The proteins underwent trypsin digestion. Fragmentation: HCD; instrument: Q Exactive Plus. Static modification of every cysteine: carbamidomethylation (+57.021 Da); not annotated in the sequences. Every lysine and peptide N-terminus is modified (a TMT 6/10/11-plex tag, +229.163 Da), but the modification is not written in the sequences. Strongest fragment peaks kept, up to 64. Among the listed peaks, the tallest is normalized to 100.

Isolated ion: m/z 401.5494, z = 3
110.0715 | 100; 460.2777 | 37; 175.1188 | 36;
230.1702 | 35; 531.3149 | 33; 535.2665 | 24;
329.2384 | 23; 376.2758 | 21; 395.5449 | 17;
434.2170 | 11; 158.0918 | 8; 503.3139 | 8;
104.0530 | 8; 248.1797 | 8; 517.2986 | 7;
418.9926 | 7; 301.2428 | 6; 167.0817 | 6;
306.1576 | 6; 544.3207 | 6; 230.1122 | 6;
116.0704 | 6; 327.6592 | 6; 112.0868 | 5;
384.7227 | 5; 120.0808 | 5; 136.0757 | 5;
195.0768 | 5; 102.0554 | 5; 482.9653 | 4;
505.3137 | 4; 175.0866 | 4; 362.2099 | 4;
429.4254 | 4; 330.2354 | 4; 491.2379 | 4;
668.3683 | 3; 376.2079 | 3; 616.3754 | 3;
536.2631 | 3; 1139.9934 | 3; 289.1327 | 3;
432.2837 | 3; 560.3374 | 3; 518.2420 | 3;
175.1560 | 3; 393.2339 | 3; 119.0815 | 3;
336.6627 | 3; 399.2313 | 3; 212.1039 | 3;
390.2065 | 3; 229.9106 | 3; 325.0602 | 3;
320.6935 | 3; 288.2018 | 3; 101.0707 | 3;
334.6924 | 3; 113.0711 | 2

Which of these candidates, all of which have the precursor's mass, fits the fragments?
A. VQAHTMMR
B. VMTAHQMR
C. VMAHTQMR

C: VMAHTQMR. Tally of matched b and y ions: 3 for A, 5 for B and 10 for C.

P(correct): 99%
Peaks accounted for: 101.0707 imm Q; 104.0530 imm M; 110.0715 imm H; 112.0868 imm R-NH3; 158.0918 y1-NH3; 175.1188 y1; 212.1039 TQ-H2O internal; 230.1122 TQ internal; 230.1702 tag ion; 289.1327 y2-NH3; 301.2428 a1; 306.1576 y2; 327.6592 y5-H2O++; 329.2384 b1; 334.6924 b4++; 336.6627 y5++; 376.2079 b5-H2O++; 395.5449 p-H2O+++; 432.2837 a2; 434.2170 y3; 460.2777 b2; 503.3139 a3; 518.2420 y4-NH3; 531.3149 b3; 535.2665 y4; 668.3683 b4